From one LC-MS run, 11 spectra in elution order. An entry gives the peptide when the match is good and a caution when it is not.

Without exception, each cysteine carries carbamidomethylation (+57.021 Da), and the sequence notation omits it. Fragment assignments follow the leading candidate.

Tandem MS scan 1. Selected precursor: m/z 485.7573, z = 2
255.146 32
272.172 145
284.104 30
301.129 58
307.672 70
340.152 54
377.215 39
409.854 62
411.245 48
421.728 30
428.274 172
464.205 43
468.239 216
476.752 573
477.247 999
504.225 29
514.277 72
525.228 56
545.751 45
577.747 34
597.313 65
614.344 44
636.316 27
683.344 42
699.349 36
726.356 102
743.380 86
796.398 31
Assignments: nothing assigned
Rank 1: unknown

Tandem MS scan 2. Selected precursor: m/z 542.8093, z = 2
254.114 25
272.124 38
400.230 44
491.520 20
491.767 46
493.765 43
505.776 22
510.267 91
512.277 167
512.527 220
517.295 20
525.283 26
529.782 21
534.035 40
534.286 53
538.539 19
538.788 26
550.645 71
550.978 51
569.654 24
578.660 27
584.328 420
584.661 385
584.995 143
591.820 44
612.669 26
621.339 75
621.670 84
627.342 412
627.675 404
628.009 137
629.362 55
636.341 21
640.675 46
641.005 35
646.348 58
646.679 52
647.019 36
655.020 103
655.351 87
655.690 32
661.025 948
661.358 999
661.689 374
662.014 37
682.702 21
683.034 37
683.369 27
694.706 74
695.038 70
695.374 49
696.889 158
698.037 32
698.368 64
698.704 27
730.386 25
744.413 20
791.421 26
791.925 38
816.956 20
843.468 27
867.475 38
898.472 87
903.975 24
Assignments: nothing assigned
Rank 1: unassigned

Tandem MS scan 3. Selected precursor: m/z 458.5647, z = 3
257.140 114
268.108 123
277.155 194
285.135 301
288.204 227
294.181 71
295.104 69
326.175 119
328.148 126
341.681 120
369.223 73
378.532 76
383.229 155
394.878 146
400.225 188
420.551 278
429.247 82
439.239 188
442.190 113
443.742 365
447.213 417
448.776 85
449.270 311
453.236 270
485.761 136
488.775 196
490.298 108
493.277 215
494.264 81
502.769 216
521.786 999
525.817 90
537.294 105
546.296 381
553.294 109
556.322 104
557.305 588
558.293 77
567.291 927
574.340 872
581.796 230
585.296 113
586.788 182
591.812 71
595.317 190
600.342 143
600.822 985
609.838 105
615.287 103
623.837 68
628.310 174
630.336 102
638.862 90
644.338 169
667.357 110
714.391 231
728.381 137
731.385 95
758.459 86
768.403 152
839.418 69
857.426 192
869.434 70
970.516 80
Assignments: {"294.18": "y2 +FK", "494.26": "y4 +EA", "581.80": "y11++", "420.55": "y12+++ +P", "277.16": "y2-NH3"}
Rank 1: NPADRPASAEAFK
Confidence: 40%

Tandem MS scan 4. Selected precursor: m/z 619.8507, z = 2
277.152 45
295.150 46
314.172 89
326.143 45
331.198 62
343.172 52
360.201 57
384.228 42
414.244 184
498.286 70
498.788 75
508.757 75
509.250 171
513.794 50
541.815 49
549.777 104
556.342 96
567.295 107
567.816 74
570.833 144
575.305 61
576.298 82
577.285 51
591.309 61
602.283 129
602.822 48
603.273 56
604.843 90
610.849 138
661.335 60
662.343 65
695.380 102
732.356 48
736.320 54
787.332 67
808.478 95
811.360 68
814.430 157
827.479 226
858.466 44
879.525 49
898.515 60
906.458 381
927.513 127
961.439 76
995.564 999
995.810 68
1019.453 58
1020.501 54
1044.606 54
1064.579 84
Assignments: nothing assigned
Rank 1: unknown
Several fragments fit a peptide of similar m/z: VDVIEEPKPSK (2+), giving b3 314.17, y3 331.20, y5 556.34, y7 814.43, y8 927.51

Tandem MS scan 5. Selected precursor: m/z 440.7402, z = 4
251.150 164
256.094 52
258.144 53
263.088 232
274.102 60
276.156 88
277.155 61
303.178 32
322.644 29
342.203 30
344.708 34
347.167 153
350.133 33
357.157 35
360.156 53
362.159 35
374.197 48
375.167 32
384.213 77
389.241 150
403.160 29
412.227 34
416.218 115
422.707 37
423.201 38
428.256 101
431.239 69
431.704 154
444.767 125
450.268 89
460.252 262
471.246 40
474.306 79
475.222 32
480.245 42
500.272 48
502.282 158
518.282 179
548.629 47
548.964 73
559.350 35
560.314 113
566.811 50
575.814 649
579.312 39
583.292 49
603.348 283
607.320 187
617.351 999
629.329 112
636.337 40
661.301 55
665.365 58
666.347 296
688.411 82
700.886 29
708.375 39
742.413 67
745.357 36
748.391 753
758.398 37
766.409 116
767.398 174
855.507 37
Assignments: nothing assigned
Rank 1: none found
Several fragments fit a peptide of similar m/z: MMVELEK (2+), giving b2 263.09, y2 276.16, b3 362.16, y3 389.24, y4 518.28, y5 617.35, y6 748.39

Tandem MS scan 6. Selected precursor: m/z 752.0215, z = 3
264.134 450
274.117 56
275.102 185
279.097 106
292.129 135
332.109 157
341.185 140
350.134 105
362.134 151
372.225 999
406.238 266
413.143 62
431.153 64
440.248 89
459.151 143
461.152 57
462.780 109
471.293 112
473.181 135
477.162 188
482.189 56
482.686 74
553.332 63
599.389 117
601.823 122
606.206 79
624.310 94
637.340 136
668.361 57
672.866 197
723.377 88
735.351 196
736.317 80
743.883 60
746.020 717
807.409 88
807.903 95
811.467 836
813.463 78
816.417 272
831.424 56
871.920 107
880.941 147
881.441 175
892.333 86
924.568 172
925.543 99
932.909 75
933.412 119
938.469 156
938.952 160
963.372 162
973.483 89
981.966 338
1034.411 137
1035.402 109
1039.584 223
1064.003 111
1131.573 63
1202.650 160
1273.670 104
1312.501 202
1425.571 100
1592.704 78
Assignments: nothing assigned
Rank 1: no reliable match

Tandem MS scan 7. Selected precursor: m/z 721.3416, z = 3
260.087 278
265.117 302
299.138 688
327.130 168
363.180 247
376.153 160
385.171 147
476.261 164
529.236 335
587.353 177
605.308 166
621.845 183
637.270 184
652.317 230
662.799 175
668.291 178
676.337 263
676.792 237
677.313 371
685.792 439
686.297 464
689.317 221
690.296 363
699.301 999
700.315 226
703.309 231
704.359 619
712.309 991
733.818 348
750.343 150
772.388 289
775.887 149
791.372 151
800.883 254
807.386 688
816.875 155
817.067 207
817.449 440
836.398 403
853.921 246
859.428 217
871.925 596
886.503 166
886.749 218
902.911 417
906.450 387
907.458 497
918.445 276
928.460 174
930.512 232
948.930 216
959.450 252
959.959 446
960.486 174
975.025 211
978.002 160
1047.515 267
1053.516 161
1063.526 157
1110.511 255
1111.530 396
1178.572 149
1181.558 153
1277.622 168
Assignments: nothing assigned
Rank 1: unknown
Several fragments fit a peptide of similar m/z: GSDAGM[Oxidation]VMAELMGR (2+), giving b3 260.09, y3 363.18, y5 605.31, y7 807.39, y8 906.45, y10 1110.51

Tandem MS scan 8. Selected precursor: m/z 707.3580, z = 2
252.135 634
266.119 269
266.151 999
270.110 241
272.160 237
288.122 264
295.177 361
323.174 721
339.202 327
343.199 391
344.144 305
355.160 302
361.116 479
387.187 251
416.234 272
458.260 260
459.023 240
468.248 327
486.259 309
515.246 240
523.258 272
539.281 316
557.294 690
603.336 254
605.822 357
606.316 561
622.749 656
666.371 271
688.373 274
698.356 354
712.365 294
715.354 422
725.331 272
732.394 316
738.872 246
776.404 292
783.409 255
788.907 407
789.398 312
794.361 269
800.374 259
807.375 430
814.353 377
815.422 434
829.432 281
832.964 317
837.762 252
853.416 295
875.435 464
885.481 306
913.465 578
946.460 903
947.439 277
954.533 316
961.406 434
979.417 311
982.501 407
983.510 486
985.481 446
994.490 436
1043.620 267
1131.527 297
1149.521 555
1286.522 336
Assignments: {"875.44": "y8", "946.46": "y9 +A", "339.20": "b4", "468.25": "b5 +E", "539.28": "b6 +A", "982.50": "b11", "698.36": "p-H2O++", "983.51": "b11 13C"}
Rank 1: AAPVEADGLASAWR
Confidence: 40%

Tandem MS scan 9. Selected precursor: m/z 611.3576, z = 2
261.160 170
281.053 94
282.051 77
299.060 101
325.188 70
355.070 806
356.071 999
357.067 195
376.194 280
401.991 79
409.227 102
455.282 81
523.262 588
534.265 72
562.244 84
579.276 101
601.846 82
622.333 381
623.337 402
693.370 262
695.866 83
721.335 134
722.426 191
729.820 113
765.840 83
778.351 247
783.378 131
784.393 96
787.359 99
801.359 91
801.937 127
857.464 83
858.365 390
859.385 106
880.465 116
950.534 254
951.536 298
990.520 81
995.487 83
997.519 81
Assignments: nothing assigned
Rank 1: none found

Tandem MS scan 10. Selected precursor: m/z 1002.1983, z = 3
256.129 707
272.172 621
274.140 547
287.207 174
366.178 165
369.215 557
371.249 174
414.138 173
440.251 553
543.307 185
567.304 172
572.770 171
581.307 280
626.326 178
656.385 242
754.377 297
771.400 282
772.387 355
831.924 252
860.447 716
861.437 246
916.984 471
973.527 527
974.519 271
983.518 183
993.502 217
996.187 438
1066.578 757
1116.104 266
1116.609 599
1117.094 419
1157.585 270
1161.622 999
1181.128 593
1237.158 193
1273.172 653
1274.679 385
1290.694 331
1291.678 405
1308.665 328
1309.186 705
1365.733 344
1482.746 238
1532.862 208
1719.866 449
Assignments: nothing assigned
Rank 1: none found

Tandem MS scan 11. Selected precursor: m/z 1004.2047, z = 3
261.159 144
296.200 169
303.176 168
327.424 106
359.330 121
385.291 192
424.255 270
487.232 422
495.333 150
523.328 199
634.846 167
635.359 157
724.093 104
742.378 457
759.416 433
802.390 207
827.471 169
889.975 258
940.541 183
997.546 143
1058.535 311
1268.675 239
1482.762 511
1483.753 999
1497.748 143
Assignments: nothing assigned
Rank 1: unknown

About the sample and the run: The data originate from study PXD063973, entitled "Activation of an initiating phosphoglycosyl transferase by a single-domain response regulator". Sampled organism(s): Myxococcus xanthus DK 1622. Sample details: strain: DK1622 background; material: cells. Enzyme: trypsin. Instrument: Orbitrap Exploris 480 (fragmentation by HCD).